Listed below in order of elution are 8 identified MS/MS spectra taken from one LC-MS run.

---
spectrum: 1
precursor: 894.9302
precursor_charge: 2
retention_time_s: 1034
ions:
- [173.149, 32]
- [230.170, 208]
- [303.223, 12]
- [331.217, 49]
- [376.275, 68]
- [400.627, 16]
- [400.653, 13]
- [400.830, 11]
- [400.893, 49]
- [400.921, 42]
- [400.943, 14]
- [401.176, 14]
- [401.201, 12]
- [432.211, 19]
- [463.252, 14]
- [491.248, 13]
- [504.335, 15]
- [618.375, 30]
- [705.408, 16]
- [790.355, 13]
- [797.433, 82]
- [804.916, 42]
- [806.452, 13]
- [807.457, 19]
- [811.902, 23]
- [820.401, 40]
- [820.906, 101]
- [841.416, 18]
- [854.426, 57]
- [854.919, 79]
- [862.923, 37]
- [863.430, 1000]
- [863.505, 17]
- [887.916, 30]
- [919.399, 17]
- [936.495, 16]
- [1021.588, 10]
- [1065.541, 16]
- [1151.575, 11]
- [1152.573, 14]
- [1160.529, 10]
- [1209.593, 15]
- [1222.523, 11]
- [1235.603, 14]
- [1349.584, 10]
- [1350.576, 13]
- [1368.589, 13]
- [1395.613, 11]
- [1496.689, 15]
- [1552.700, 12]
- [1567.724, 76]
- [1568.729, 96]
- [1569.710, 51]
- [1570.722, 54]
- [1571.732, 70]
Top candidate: [TMT6plex]-TC[Carbamidomethyl]M[Oxidation]SEETSNQK[TMT6plex], probability 90%
What each peak is: 230.170 intact tag, 303.223 a1, 331.217 b1, 376.275 y1, 463.252 a2, 491.248 b2, 504.335 y2, 618.375 y3, 705.408 y4, 790.355 b5-CH4SO, 806.452 y5, 862.923 precursor-CH4SO++, 919.399 b6-CH4SO, 1151.575 y8, 1152.573 y8 isotope, 1349.584 b10-CH4SO, 1350.576 b10-CH4SO isotope

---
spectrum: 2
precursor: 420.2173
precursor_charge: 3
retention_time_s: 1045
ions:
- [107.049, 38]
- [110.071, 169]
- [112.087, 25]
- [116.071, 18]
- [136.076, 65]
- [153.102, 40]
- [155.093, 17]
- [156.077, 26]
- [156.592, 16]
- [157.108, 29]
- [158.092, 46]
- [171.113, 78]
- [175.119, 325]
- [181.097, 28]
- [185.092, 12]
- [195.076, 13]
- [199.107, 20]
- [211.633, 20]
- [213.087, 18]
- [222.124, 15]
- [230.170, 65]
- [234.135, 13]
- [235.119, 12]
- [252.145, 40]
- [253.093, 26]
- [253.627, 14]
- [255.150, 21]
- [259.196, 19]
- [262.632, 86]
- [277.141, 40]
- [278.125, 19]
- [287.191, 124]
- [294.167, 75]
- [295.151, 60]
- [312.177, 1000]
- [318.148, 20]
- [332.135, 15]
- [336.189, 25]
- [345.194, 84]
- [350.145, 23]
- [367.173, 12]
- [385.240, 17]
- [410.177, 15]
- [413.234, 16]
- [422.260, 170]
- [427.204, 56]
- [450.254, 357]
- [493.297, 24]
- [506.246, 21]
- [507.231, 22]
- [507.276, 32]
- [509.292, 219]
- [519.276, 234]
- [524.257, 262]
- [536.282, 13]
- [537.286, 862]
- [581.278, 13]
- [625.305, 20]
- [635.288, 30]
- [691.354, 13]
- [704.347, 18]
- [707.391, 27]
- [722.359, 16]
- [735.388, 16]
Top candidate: [TMT6plex]-GYSPTPDHR, probability 99%
What each peak is: 110.071 H immonium, 112.087 R-NH3 immonium, 136.076 Y immonium, 156.592 y2++, 157.108 y1-H2O, 158.092 y1-NH3, 171.113 int PT-CO, 175.119 y1, 181.097 int PT-H2O, 185.092 int SP, 199.107 int PT, 213.087 int PD, 230.170 intact tag, 253.093 int DH, 253.627 y4-H2O++, 259.196 a1, 262.632 y4++, 287.191 b1, 294.167 y2-H2O, 295.151 y2-NH3, 312.177 y2, 350.145 int PDH, 410.177 y3-NH3, 422.260 a2, 427.204 y3, 450.254 b2, 506.246 y4-H2O, 507.231 y4-NH3, 509.292 a3, 519.276 b3-H2O, 524.257 y4, 537.286 b3, 625.305 y5, 704.347 y6-H2O, 707.391 a5, 722.359 y6, 735.388 b5

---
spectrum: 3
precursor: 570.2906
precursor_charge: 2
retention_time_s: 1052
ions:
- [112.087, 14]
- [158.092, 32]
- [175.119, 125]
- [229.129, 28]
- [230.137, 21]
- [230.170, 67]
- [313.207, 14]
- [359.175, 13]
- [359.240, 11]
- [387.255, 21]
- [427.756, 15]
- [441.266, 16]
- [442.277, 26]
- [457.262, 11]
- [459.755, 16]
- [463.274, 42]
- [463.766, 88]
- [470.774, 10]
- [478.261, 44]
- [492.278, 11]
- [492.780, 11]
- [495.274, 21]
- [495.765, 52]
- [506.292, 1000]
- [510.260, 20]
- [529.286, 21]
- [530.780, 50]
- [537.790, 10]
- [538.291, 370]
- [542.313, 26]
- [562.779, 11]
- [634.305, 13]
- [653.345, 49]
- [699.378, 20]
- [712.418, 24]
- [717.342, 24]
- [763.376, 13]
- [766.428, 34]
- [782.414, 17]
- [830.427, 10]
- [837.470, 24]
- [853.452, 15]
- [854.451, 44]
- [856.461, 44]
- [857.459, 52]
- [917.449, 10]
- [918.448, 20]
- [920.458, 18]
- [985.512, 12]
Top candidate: [TMT6plex]-M[Oxidation]QEM[Oxidation]IAR, probability 90%
What each peak is: 112.087 R-NH3 immonium, 158.092 y1-NH3, 175.119 y1, 229.129 y2-NH3, 230.170 intact tag, 359.240 y3, 441.266 b2-CH4SO, 442.277 y4-CH4SO, 538.291 precursor-CH4SO++, 634.305 b3, 699.378 y6-CH4SO, 717.342 b4-CH4SO, 763.376 y6, 830.427 b5-CH4SO

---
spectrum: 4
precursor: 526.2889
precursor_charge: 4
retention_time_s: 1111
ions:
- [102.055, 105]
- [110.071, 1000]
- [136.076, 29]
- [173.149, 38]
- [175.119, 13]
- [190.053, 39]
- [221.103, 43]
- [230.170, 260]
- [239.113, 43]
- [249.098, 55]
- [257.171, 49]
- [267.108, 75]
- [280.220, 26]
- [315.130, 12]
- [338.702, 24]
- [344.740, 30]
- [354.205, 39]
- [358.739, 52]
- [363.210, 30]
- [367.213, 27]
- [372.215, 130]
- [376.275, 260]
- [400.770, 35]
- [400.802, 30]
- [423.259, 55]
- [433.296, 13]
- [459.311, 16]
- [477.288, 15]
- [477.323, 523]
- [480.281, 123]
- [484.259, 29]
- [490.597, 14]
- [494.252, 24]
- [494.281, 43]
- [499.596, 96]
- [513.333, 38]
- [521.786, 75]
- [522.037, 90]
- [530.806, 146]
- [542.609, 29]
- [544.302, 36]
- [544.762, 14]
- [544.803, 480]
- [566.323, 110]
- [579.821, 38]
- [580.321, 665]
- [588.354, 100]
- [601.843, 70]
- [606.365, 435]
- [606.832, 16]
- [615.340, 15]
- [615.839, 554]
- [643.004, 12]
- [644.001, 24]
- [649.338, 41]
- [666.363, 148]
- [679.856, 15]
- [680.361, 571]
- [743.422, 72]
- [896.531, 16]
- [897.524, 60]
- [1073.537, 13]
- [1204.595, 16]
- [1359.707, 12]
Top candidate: [TMT6plex]-K[TMT6plex]EENEAAEHETK[TMT6plex], probability 99%
What each peak is: 102.055 E immonium, 110.071 H immonium, 230.170 intact tag, 239.113 int EH-CO, 249.098 int EH-H2O, 267.108 int EH, 315.130 int NEA, 358.739 b2++, 363.210 y4-H2O++, 372.215 y4++, 376.275 y1, 423.259 b3++, 459.311 y2-H2O, 477.323 y2, 480.281 b4++, 499.596 b9+++, 521.786 precursor-H2O++++, 522.037 precursor-NH3++++, 542.609 b10+++, 544.803 b5++, 580.321 b6++, 588.354 y3-H2O, 606.365 y3, 606.832 b7-H2O++, 615.839 b7++, 680.361 b8++, 743.422 y4, 1359.707 b8

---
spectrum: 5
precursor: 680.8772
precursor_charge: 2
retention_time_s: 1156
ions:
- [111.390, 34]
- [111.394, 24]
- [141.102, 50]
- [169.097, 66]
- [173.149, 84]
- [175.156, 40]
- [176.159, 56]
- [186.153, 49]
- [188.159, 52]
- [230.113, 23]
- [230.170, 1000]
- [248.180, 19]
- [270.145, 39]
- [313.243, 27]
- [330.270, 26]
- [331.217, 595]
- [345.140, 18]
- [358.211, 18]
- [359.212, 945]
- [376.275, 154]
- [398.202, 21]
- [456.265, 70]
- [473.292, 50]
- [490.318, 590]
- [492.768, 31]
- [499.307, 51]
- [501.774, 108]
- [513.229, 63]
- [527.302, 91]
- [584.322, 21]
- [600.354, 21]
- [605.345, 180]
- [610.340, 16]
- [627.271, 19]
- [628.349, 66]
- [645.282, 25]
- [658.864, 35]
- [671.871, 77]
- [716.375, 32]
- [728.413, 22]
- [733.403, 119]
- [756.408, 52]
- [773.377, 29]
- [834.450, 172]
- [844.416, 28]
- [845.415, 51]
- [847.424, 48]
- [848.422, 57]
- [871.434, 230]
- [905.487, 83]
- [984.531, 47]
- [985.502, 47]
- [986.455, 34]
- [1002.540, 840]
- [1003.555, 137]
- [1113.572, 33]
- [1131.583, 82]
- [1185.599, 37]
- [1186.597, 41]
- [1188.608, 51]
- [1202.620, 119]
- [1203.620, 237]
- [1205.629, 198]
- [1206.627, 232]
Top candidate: [TMT6plex]-EPATQDNK[TMT6plex], probability 99%
What each peak is: 141.102 int PA-CO, 169.097 int PA, 230.113 int TQ, 230.170 intact tag, 270.145 int PAT, 331.217 a1, 345.140 int TQD, 359.212 b1, 376.275 y1, 398.202 int PATQ, 456.265 b2, 473.292 y2-NH3, 490.318 y2, 492.768 y7-H2O++, 499.307 a3, 501.774 y7++, 513.229 int PATQD, 527.302 b3, 600.354 a4, 605.345 y3, 610.340 b4-H2O, 627.271 int PATQDN, 628.349 b4, 671.871 precursor-H2O++, 716.375 y4-NH3, 728.413 a5, 733.403 y4, 756.408 b5, 834.450 y5, 871.434 b6, 905.487 y6, 984.531 y7-H2O, 1002.540 y7

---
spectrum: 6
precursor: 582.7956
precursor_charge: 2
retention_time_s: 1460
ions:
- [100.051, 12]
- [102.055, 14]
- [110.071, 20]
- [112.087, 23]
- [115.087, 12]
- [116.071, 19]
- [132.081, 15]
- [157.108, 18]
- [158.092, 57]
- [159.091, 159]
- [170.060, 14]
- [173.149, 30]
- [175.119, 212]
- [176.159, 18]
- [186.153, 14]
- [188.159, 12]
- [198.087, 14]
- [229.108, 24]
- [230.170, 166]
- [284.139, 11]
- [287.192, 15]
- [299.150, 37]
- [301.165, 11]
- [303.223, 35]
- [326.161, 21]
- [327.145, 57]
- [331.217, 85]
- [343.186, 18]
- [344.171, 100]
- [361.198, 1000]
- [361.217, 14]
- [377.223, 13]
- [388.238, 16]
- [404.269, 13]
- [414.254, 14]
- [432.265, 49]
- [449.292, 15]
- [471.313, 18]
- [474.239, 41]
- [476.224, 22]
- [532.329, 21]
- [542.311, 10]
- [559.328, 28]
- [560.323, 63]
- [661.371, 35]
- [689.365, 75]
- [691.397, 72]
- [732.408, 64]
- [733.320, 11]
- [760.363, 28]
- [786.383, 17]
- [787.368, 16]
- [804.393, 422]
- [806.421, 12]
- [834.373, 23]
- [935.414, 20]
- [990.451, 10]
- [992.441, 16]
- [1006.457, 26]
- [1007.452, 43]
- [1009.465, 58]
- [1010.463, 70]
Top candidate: [TMT6plex]-TTQEDWR, probability 99%
What each peak is: 102.055 E immonium, 112.087 R-NH3 immonium, 157.108 y1-H2O, 158.092 y1-NH3, 159.091 W immonium, 175.119 y1, 230.170 intact tag, 303.223 a1, 331.217 b1, 343.186 y2-H2O, 344.171 y2-NH3, 361.198 y2, 404.269 a2, 414.254 b2-H2O, 432.265 b2, 476.224 y3, 532.329 a3, 542.311 b3-H2O, 560.323 b3, 661.371 a4, 689.365 b4, 733.320 y5, 786.383 b5-H2O, 787.368 b5-NH3, 804.393 b5, 834.373 y6

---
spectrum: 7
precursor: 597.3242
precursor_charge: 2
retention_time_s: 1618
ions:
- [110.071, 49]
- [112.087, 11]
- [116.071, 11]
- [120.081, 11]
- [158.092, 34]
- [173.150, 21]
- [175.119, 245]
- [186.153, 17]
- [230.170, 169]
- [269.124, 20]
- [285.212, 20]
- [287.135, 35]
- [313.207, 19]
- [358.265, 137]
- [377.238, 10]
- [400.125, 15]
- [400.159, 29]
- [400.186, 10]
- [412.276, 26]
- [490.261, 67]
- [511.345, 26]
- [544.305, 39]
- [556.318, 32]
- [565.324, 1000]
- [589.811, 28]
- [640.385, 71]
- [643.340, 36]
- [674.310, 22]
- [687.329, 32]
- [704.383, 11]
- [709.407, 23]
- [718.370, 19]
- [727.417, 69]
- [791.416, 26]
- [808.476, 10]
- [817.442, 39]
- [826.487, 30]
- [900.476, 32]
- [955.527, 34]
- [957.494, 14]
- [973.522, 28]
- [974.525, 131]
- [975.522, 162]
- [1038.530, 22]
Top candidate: [TMT6plex]-M[Oxidation]VVESVER, probability 99%
What each peak is: 112.087 R-NH3 immonium, 158.092 y1-NH3, 175.119 y1, 230.170 intact tag, 287.135 y2-NH3, 412.276 b2-CH4SO, 490.261 y4, 511.345 b3-CH4SO, 565.324 precursor-CH4SO++, 640.385 b4-CH4SO, 704.383 b4, 718.370 y6, 727.417 b5-CH4SO, 791.416 b5, 817.442 y7, 826.487 b6-CH4SO, 955.527 b7-CH4SO

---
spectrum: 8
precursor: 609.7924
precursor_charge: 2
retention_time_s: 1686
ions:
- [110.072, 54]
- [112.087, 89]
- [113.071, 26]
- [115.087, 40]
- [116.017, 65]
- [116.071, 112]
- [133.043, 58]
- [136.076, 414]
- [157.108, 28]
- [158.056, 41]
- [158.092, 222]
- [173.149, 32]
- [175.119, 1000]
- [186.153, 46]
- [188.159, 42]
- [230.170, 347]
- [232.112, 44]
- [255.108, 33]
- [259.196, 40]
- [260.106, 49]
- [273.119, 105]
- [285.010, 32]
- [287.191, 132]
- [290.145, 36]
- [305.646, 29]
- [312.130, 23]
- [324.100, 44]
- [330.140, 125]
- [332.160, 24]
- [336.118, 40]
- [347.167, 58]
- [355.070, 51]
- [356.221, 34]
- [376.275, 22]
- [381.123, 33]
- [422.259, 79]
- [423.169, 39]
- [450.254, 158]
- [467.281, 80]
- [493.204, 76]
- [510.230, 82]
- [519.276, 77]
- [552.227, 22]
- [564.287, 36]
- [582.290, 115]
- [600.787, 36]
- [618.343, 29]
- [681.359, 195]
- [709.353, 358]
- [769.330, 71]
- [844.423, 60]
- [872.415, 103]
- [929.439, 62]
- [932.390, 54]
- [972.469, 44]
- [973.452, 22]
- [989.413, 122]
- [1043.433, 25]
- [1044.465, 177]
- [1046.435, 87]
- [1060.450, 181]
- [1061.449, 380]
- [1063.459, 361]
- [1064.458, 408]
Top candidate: [TMT6plex]-GYC[Carbamidomethyl]VYGDR, probability 99%
What each peak is: 112.087 R-NH3 immonium, 133.043 C(cam) immonium, 136.076 Y immonium, 157.108 y1-H2O, 158.092 y1-NH3, 175.119 y1, 230.170 intact tag, 232.112 int C[Carbamidomethyl]V-CO, 259.196 a1, 260.106 int C[Carbamidomethyl]V, 273.119 y2-NH3, 287.191 b1, 290.145 y2, 324.100 int YC[Carbamidomethyl], 330.140 y3-NH3, 336.118 int YGD, 347.167 y3, 422.259 a2, 423.169 int YC[Carbamidomethyl]V, 450.254 b2, 493.204 y4-NH3, 510.230 y4, 582.290 a3, 600.787 precursor-H2O++, 681.359 a4, 709.353 b4, 769.330 y6, 844.423 a5, 872.415 b5, 929.439 b6, 932.390 y7, 1044.465 b7

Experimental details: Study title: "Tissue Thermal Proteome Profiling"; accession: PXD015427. Sample origin: Rattus norvegicus. Digestion enzyme: trypsin. MS instrument: Q Exactive | fragmentation: HCD.